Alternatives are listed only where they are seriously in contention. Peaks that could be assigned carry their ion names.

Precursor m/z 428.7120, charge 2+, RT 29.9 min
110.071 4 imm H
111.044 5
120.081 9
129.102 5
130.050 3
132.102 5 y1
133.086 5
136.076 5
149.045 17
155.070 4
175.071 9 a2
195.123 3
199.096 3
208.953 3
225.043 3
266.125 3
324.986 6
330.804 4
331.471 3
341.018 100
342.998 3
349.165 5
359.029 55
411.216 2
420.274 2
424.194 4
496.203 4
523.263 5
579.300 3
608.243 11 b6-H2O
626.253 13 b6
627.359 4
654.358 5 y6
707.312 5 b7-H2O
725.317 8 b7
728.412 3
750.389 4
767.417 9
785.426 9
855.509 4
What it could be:
1. DSGTHQVL [0.90]
Molecular formula: C35H57N11O14; Monoisotopic mass: 855.4086 Da; Precursor mass error: +0.9 ppm; Explained intensity: 17%; Cleavages seen: 3 of 7; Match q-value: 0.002; Neutral mass: 855.409 Da

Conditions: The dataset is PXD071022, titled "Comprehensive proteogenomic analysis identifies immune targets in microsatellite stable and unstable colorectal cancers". Sample from Homo sapiens. Sample conditions: material: primary tumor tissue (colon); clinical group: colorectal adenocarcinoma; extract: HLA class I peptides (W6/32 immunoprecipitation). There was no protease digestion in this experiment. Mass spectrometer: Orbitrap Ascend.